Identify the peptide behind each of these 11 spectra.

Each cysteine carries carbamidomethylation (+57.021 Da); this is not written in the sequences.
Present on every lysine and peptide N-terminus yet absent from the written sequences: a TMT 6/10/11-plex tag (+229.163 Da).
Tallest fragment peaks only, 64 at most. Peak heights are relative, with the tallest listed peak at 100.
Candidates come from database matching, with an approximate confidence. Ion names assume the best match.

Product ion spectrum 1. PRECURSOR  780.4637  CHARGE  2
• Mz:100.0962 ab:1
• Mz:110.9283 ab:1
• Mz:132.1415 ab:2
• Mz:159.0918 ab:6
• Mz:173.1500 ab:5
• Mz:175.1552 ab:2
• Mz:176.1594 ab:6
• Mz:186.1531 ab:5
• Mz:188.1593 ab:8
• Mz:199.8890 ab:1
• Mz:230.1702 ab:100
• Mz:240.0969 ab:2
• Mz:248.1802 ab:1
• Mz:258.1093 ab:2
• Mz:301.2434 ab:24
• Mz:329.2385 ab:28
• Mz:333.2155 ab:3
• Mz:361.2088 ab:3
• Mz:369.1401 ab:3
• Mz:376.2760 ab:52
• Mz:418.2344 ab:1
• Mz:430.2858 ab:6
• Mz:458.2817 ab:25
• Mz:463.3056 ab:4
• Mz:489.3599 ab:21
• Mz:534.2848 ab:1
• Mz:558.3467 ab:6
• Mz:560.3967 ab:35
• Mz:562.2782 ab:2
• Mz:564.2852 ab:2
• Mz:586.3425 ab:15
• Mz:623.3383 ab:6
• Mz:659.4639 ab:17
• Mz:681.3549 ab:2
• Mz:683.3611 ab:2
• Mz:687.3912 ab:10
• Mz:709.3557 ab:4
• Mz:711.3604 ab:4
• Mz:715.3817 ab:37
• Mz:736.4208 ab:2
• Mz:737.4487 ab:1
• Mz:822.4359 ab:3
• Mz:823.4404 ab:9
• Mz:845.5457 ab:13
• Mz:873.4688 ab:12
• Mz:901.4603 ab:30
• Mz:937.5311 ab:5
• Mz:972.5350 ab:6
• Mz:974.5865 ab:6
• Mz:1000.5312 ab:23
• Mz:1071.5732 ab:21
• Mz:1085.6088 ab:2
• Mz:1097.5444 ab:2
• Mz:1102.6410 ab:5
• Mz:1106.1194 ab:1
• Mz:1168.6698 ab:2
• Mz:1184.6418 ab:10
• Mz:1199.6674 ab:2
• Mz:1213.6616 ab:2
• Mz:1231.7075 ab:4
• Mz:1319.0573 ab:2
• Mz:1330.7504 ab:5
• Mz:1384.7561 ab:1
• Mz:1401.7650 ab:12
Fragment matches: 159.09 immonium W | 230.17 tag ion | 240.10 int(EQ-18) | 258.11 int(EQ) | 301.24 a1 | 329.24 b1 | 376.28 y1 | 430.29 a2 | 458.28 b2 | 489.36 y2 | 558.35 a3 | 560.40 y3 | 586.34 b3 | 659.46 y4 | 687.39 a4 | 715.38 b4 | 845.55 y5 | 873.47 a5 | 901.46 b5 | 972.54 a6 | 974.59 y6 | 1000.53 b6 | 1071.57 b7 | 1102.64 y7 | 1184.64 b8
Best hit: VEQEWVAIK [99%]
Molecular formula: C67[13C]8H120N14[15N]2O19; Protein match: Dual specificity tyrosine-phosphorylation-regulated kinase 1A (DYRK1A, Q13627); Protein positions: 180-188

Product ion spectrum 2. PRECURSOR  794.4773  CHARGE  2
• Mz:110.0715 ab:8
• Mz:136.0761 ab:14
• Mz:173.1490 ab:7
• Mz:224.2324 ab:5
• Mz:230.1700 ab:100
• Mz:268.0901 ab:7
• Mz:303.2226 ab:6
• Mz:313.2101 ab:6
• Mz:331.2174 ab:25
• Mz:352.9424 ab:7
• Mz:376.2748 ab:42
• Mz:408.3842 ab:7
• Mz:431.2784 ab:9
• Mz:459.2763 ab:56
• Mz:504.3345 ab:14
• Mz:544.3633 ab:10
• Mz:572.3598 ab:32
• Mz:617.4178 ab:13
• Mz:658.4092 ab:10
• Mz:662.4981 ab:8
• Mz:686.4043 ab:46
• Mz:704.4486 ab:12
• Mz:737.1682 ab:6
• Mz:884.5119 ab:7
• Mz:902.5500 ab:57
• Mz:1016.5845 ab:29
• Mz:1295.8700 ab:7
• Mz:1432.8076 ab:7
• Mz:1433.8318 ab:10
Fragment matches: 230.17 tag ion | 303.22 a1 | 331.22 b1 | 376.27 y1 | 431.28 a2 | 459.28 b2 | 504.33 y2 | 544.36 a3 | 572.36 b3 | 617.42 y3 | 658.41 a4 | 686.40 b4 | 704.45 y4 | 902.55 y6 | 1016.58 y7
Best hit: TQLNPTSLQK [99%]
Molecular formula: C64[13C]8H124N16[15N]2O21

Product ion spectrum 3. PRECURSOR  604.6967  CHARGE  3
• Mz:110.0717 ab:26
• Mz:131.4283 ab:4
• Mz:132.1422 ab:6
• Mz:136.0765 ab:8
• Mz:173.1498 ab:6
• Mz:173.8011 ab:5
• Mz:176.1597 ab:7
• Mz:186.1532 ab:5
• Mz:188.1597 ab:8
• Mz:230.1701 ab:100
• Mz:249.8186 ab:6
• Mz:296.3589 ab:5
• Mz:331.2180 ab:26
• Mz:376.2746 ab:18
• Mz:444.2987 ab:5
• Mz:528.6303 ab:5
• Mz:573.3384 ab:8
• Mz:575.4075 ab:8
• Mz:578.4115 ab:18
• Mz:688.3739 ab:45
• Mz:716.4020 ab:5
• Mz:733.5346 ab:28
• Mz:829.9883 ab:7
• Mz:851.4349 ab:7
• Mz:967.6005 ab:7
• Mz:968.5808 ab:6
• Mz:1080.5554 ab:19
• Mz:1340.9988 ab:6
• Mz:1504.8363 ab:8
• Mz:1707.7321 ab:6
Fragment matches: 136.08 immonium Y | 230.17 tag ion | 331.22 b1 | 376.27 y1 | 444.30 b2 | 573.34 b3 | 688.37 b4 | 733.53 y2 | 851.43 b5
Best hit: TIEDYIDKK [99%]
Molecular formula: C74[13C]12H141N14[15N]3O24; Protein match: Interleukin-1 receptor-associated kinase 4 (IRAK4, Q9NWZ3); Protein positions: 409-417

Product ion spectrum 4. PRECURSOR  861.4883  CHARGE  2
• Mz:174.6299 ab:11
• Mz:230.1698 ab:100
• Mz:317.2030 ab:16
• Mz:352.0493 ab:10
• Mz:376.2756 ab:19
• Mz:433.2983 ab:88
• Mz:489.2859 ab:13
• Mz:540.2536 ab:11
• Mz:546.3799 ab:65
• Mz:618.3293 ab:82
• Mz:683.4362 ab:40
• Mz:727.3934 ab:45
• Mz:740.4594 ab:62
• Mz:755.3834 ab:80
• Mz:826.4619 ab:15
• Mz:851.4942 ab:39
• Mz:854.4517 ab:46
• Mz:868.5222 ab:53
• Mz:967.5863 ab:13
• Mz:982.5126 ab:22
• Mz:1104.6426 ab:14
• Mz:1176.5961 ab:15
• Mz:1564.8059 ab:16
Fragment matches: 230.17 tag ion | 317.20 b1 | 376.28 y1 | 433.30 y2 | 489.29 b3 | 546.38 y3 | 618.33 b4 | 683.44 y4 | 727.39 a5 | 740.46 y5 | 755.38 b5 | 826.46 a6 | 851.49 y6-17 | 854.45 b6 | 868.52 y6 | 967.59 y7 | 982.51 b7 | 1104.64 y8 | 1176.60 b9
Best hit: SATEHVQGHLGK [99%]
Molecular formula: C69[13C]8H126N20[15N]2O22; Protein match: Beta-adrenergic receptor kinase 1 (GRK2, P25098); Protein positions: 127-138

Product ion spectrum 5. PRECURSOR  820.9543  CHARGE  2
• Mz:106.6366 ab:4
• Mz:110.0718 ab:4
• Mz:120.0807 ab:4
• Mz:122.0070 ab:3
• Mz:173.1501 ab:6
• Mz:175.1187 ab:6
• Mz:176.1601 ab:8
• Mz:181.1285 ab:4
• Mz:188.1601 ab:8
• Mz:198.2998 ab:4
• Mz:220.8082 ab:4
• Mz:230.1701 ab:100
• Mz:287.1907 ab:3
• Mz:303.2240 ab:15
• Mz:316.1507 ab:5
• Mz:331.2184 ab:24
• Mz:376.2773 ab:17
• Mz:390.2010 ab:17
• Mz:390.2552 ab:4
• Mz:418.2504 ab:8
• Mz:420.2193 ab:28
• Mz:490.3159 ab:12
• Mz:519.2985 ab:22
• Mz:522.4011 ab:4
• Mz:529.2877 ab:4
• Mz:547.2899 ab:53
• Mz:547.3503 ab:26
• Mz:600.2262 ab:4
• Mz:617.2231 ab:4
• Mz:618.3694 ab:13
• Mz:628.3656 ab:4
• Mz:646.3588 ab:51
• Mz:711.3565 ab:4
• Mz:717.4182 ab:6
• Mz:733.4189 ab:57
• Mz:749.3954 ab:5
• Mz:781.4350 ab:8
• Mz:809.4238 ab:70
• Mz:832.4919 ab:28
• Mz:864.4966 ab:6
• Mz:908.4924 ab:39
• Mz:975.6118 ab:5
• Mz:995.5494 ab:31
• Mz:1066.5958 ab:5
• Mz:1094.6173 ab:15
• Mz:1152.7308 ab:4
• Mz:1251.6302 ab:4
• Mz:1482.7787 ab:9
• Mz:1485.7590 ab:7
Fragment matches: 230.17 tag ion | 303.22 a1 | 316.15 int(SEV) | 331.22 b1 | 376.28 y1 | 390.26 a2 | 418.25 b2 | 490.32 y3 | 519.30 a3 | 529.29 b3-18 | 547.29 b3 | 618.37 a4 | 646.36 b4 | 733.42 y5 | 809.42 b5 | 832.49 y6 | 908.49 b6 | 995.55 y7 | 1094.62 y8
Best hit: TSEVYVWGGGK [99%]
Molecular formula: C70[13C]8H119N15[15N]2O21; Protein match: Serine/threonine-protein kinase Nek9 (NEK9, Q8TD19); Protein positions: 346-356

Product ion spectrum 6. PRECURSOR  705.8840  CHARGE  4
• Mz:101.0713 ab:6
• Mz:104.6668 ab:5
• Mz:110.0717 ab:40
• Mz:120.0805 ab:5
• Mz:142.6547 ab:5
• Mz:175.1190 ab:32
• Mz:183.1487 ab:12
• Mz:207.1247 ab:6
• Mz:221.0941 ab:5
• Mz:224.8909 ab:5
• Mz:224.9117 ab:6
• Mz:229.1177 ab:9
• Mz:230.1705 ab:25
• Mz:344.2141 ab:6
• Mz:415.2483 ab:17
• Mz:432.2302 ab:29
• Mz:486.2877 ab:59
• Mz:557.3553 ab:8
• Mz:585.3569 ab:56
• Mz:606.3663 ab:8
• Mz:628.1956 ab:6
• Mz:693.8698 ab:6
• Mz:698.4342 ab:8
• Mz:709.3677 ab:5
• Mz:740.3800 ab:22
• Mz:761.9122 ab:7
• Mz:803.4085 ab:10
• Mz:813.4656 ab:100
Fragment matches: 101.07 immonium Q | 110.07 immonium H | 120.08 immonium F | 175.12 y1 | 229.12 int(ID) | 230.17 tag ion | 344.21 b1 | 415.25 b2 | 486.29 b3 | 585.36 b4 | 698.43 b5 | 813.47 b6
Best hit: NAAVIDPLQFHMGVERPGVTNVAR [90%]
Molecular formula: C121[13C]4H203N36[15N]O35S; Protein match: Ribosomal protein S6 kinase alpha-5 (RPS6KA5, O75582); Protein positions: 387-410

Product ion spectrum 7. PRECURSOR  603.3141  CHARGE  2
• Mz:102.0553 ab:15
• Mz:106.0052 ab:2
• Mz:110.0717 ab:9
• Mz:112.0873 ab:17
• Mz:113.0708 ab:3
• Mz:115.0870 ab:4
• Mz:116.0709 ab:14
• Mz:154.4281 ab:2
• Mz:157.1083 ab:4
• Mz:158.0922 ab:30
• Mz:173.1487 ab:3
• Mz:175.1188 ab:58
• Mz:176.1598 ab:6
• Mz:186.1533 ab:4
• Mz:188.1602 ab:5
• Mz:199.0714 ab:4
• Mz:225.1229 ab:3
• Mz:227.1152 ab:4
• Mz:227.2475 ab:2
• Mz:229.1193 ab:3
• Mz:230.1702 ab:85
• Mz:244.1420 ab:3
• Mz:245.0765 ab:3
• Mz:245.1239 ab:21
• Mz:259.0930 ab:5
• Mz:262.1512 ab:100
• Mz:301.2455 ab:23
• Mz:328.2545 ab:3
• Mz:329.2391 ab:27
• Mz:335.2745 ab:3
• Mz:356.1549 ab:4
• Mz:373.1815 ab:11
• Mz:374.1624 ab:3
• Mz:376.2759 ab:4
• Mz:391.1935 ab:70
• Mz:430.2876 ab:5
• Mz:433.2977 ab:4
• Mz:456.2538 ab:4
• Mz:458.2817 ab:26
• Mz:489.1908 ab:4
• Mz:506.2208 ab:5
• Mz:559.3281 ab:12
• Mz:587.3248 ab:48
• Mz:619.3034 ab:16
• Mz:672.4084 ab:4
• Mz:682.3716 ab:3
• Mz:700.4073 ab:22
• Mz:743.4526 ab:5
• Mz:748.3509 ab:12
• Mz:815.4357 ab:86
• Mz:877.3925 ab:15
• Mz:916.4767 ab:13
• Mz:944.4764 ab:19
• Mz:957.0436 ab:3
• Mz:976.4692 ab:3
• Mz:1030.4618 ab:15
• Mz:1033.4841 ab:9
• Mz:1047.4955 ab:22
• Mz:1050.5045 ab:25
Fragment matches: 102.06 immonium E | 112.09 immonium R-17 | 157.11 y1-18 | 158.09 y1-17 | 175.12 y1 | 229.12 int(LD) | 230.17 tag ion | 244.14 y2-18 | 245.08 int(DE) | 245.12 y2-17 | 259.09 int(EE) | 262.15 y2 | 301.25 a1 | 329.24 b1 | 373.18 y3-18 | 391.19 y3 | 430.29 a2 | 458.28 b2 | 489.19 y4-17 | 506.22 y4 | 559.33 a3 | 587.32 b3 | 619.30 y5 | 700.41 b4 | 748.35 y6 | 815.44 b5 | 877.39 y7 | 944.48 b6
Best hit: VEELDESR [99%]
Molecular formula: C47[13C]4H85N12[15N]O20; Protein match: Serine/threonine-protein kinase NLK (NLK, Q9UBE8); Protein positions: 288-295

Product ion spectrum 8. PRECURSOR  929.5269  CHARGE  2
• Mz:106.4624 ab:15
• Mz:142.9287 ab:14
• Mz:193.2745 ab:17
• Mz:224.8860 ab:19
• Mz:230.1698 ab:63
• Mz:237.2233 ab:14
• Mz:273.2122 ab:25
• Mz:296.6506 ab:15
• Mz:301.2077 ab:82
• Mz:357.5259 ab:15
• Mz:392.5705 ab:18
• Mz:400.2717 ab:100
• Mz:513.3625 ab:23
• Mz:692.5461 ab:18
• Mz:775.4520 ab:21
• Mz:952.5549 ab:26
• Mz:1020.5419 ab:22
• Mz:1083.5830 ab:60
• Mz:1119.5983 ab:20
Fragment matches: 230.17 tag ion | 273.21 a1 | 301.21 b1 | 400.27 b2 | 513.36 b3 | 775.45 b5 | 952.55 y10 | 1020.54 b8 | 1083.58 y11 | 1119.60 b9
Best hit: AVIFDMGGVLIPSPGR [90%]
Molecular formula: C82[13C]4H141N20[15N]O22S; Protein match: Acyl-CoA dehydrogenase family member 10 (ACAD10, Q6JQN1); Protein positions: 44-59

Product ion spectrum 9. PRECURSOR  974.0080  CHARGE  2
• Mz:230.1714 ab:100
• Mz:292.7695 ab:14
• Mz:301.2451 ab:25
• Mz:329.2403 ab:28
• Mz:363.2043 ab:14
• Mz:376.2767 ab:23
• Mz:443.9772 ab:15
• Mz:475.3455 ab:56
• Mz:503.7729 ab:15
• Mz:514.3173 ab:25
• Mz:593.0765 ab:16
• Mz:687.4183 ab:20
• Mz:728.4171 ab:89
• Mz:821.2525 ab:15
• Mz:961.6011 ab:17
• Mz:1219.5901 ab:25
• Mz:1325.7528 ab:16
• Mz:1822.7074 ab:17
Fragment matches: 230.17 tag ion | 301.25 a1 | 329.24 b1 | 376.28 y1 | 475.35 y2 | 514.32 b3 | 687.42 y4 | 728.42 b5 | 1219.59 y9
Best hit: VQGVDPGCMSPDVK [90%]
Molecular formula: C77[13C]8H141N19[15N]2O26S2; Protein match: LIM domain kinase 1 (LIMK1, P53667); Protein positions: 201-214

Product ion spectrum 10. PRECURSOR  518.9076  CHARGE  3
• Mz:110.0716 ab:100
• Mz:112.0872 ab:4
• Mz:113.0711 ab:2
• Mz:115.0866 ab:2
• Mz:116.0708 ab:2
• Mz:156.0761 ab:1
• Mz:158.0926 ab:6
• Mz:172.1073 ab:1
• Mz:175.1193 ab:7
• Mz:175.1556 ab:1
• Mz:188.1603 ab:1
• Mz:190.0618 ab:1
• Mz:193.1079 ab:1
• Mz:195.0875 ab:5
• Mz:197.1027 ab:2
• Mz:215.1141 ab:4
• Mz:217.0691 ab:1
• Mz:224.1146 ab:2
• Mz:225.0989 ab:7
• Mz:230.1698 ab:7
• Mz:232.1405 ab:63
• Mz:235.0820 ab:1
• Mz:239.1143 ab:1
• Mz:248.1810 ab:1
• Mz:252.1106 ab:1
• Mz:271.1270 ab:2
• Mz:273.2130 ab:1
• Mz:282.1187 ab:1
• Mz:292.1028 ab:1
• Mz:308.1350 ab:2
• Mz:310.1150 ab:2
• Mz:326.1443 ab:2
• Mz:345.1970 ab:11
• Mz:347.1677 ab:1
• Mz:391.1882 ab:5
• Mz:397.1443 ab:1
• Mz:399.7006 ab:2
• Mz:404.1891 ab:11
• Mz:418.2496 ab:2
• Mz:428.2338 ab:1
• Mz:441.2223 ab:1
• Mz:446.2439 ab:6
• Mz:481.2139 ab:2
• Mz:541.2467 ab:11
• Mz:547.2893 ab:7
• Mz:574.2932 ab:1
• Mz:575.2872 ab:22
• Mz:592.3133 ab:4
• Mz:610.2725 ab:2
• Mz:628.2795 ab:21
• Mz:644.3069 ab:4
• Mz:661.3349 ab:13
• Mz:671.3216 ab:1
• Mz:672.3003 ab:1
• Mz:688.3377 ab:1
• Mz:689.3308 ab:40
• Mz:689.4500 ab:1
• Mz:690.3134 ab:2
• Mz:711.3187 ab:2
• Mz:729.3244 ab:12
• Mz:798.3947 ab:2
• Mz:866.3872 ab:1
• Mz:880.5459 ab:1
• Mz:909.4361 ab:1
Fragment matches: 110.07 immonium H | 112.09 immonium R-17 | 158.09 y1-17 | 175.12 y1 | 195.09 int(HG) | 197.10 int(SH-28) | 215.11 y2-17 | 224.11 int(NH-28) | 225.10 int(SH) | 230.17 tag ion | 232.14 y2 | 239.11 int(HT) | 252.11 int(NH) | 271.13 y5^2 | 282.12 int(SHG) | 308.14 int(HTS-18) | 310.12 int(HGD) | 326.14 int(HTS) | 345.20 b1 | 347.17 y3 | 397.14 int(SHGD) | 404.19 y4 | 418.25 a2 | 428.23 b2-18 | 446.24 b2 | 541.25 y5 | 547.29 a3 | 575.29 b3 | 610.27 y6-18 | 628.28 y6 | 661.33 a4 | 671.32 b4-18 | 672.30 b4-17 | 689.33 b4 | 711.32 y7-18 | 729.32 y7 | 866.39 y8
Best hit: DTENHTSHGDGR [99%]
Molecular formula: C58[13C]4H96N21[15N]O25; Protein match: MAP/microtubule affinity-regulating kinase 3 (MARK3, P27448); Protein positions: 14-25

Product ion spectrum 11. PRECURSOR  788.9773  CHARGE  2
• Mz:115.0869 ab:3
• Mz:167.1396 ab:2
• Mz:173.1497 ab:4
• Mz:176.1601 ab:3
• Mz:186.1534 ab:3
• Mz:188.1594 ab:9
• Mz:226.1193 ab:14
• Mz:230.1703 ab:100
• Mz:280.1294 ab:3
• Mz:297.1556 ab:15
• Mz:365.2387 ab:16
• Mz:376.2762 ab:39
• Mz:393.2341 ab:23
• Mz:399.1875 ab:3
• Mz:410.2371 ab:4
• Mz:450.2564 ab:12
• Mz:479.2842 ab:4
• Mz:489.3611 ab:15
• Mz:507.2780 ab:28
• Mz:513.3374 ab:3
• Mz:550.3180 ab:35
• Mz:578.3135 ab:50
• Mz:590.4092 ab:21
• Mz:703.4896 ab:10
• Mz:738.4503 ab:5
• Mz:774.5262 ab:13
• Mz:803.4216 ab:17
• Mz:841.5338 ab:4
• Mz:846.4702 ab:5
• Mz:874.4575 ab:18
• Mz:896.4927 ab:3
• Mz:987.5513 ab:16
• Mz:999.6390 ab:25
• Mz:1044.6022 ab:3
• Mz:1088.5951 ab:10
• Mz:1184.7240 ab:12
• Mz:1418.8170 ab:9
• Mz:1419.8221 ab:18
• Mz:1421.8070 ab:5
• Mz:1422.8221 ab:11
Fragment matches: 226.12 int(PQ) | 230.17 tag ion | 297.16 int(APQ) | 365.24 a1 | 376.28 y1 | 393.23 b1 | 410.24 int(PQAL) | 450.26 b2 | 479.28 a3 | 489.36 y2 | 507.28 b3 | 550.32 a4 | 578.31 b4 | 590.41 y3 | 703.49 y4 | 774.53 y5 | 803.42 b6 | 846.47 a7 | 874.46 b7 | 987.55 b8 | 999.64 y7 | 1088.60 b9 | 1184.72 y10
Best hit: YGGAPQALTLK [99%]
Molecular formula: C67[13C]8H123N15[15N]2O19; Protein match: AP-2 complex subunit alpha-1 (AP2A1, O95782); Protein positions: 846-856

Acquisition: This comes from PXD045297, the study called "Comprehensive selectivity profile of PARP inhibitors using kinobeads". Sample source (organism): Homo sapiens. Protease: trypsin.